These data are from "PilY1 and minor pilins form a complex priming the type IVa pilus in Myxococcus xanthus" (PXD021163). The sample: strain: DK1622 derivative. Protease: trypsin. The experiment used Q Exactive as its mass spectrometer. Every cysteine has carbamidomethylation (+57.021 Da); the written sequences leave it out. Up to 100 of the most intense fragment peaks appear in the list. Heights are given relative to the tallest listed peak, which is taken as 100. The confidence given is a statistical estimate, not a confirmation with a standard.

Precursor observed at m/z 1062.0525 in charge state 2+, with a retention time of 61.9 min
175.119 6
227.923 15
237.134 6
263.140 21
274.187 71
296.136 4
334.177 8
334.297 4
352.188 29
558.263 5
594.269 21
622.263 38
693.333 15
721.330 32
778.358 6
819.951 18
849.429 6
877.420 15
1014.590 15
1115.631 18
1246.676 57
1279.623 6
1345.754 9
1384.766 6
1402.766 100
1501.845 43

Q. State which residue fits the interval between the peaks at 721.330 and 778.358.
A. A residue mass of 57.021, that of glycine (G), matches the observed gap of 57.028.

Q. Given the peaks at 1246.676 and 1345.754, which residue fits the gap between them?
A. Measured gap 99.078 versus residue mass 99.068: a match to valine (V).

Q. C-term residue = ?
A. It is arginine (R).

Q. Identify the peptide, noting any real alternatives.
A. YYSAHVGVMTGLLTLAGDVR 0.99

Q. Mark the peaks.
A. 175.119: y1; 237.134: internal-HV; 274.187: y2; 296.136: internal-SAH; 594.269: a5; 622.263: b5; 693.333: a6; 721.330: b6; 778.358: b7; 819.951: y16(2+); 849.429: a8; 877.420: b8; 1014.590: y10; 1115.631: y11; 1246.676: y12; 1279.623: b12; 1345.754: y13; 1384.766: y14-H2O; 1402.766: y14; 1501.845: y15

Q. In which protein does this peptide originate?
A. PorV/PorQ family protein (MXAN_1424, Q1DCE2), residues 182 to 201.